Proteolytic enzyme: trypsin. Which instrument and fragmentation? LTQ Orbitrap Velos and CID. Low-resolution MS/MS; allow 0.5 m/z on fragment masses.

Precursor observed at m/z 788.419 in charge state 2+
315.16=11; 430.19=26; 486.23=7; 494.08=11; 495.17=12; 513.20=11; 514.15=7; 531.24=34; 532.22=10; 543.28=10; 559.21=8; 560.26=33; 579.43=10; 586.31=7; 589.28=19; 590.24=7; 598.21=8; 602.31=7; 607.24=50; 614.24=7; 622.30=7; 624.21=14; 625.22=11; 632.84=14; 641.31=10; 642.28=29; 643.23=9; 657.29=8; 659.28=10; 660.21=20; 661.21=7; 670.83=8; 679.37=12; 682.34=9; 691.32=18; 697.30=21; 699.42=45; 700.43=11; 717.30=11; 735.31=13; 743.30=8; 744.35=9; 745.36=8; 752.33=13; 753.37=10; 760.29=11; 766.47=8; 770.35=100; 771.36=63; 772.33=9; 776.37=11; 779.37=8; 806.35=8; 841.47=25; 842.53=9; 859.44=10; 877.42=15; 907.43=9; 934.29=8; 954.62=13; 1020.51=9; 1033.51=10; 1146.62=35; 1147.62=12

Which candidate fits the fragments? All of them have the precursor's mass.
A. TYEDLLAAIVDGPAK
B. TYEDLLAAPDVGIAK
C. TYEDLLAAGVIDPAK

TYEDLLAAGVIDPAK (C).

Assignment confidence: near certain
Ions assigned:
- y(8), 770.35
- y(8) isotope, 771.36
- y(7), 699.42
- b(11), 1146.62
- y(6), 642.28
- y(4), 430.19
- y(9), 841.47
- b(8), 877.42
- b(6), 735.31
- y(10), 954.62
- b(11) isotope, 1147.62
- b(6)-H2O, 717.30
- y(7) isotope, 700.43
- y(3), 315.16
- b(8)-H2O, 859.44
- b(10), 1033.51
- y(5), 543.28
- y(6) isotope, 643.23
- y(7)-NH3, 682.34
- y(9) isotope, 842.53
- parent-H2O^2+, 779.37
- b(7), 806.35
- b(5), 622.30